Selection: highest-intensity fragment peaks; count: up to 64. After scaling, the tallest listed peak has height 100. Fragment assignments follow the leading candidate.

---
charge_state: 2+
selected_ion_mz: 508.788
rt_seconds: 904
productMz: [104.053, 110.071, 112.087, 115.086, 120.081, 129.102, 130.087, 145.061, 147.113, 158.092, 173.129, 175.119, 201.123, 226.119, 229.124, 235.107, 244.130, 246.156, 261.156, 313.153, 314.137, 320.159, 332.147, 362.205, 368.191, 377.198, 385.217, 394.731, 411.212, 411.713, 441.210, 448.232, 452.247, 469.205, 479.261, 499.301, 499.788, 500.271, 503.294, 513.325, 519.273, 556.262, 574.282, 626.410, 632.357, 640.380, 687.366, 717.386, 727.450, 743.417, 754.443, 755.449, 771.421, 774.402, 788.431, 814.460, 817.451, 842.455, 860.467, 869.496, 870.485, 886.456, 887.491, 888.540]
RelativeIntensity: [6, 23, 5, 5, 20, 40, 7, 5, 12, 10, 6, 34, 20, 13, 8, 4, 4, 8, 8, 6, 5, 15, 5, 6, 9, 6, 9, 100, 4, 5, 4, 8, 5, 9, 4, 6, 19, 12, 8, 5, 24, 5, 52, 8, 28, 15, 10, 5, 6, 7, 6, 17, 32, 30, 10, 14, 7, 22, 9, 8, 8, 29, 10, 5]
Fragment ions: 175.119 is y1 +R, 246.156 is y2 +A, 377.198 is y3 +M, 448.232 is y4 +A, 519.273 is y5 +A, 632.357 is y6 +L, 394.731 is y7²⁺ +R, 452.247 is y8²⁺ +D, 385.217 is b3 +IDR, 640.380 is b6 +LAA, 771.421 is b7 +M, 842.455 is b8 +A, 158.092 is y1-NH3, 886.456 is y8-NH3, 368.191 is b3-NH3, 201.123 is a2, 814.460 is a8, 499.788 is p-H2O²⁺, 500.271 is p-NH3²⁺, 104.053 is imm M, 112.087 is imm R-NH3
Candidates:
- IDRLAAMAR (confident)
Modified residues: none; Elemental formula: C42H77N15O12S; Theoretical neutral mass: 1015.5597 Da; Explained intensity: 48%; Bond coverage: 8 of 8; From protein: F0F1-type ATP synthase delta subunit-like protein (Amuc_0509, B2UNX7); Position in protein: 123-131; Observed mass: 1015.561 Da

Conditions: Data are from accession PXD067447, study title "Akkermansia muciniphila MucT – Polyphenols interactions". organism=Akkermansia muciniphila ATCC BAA-835. Sample conditions: strain: MucT (ATCC BAA-835); material: cells; medium: basal medium; treatment: vehicle control; time: 12 h. The digesting enzyme was trypsin. The instrument was Orbitrap Exploris 480, and the fragmentation method was HCD.